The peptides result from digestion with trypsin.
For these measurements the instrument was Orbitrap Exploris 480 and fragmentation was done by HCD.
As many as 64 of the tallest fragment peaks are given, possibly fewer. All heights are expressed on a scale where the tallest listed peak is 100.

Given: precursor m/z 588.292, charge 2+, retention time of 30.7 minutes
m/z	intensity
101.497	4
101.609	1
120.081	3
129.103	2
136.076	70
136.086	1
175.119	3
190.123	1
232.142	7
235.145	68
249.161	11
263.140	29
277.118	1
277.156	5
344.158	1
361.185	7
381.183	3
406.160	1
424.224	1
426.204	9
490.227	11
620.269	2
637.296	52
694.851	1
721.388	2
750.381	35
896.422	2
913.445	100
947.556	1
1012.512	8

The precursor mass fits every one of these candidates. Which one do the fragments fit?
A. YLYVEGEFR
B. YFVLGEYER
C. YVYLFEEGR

C
The b and y ions that match come to 4 for A, 2 for B and 10 for C.

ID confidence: secure, 99%
Peaks accounted for: [(175.12, "y1"), (232.14, "y2"), (361.19, "y3"), (490.23, "y4"), (637.30, "y5"), (750.38, "y6"), (913.45, "y7"), (1012.51, "y8"), (263.14, "b2"), (426.20, "b3"), (344.16, "y3-NH3"), (620.27, "y5-NH3"), (896.42, "y7-NH3"), (235.15, "a2"), (249.16, "internal-YL-CO"), (277.12, "internal-FE"), (277.16, "internal-YL"), (406.16, "internal-FEE"), (424.22, "internal-YLF"), (120.08, "immonium F"), (136.08, "immonium Y")]